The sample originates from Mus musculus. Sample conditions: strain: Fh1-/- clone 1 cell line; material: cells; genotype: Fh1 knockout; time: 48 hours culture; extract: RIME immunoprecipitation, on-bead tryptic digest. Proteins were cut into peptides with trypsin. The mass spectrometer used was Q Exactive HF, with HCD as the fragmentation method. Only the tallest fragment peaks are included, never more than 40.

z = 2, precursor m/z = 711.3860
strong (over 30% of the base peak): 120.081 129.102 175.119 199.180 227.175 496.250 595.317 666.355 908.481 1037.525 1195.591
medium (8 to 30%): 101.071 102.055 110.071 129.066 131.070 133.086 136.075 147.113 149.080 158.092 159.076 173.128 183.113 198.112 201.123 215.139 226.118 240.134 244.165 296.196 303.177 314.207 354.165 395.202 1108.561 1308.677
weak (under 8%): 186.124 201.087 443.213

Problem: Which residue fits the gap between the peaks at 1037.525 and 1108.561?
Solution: Peak-to-peak difference 71.036; matches alanine (A), residue mass 71.037.

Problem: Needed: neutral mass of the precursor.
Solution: (m/z − 1.00728) × 2 = 1420.757 Da.

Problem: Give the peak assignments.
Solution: 175.12 -> y1 +R, 395.20 -> y3 +GY, 496.25 -> y4 +T, 595.32 -> y5 +V, 666.36 -> y6 +A, 908.48 -> y7 +K(+114.03), 1037.53 -> y8 +E, 1108.56 -> y9 +A, 1195.59 -> y10 +S, 1308.68 -> y11 +L, 227.18 -> b2 +LL, 314.21 -> b3 +S, 158.09 -> y1-17, 296.20 -> b3-18, 199.18 -> a2, 159.08 -> int. SA, 173.13 -> int. LS-28, 183.11 -> int. LS-18, 201.09 -> int. AE, 201.12 -> int. LS, 443.21 -> int. AEK(+114.03), 102.06 -> E immonium, 136.08 -> Y immonium

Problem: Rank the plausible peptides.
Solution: LLSAEK(+114.03)AVTGYR (highly likely, 90%)

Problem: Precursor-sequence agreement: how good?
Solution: The m/z should be 711.3854 in theory, so the error is +0.9 ppm.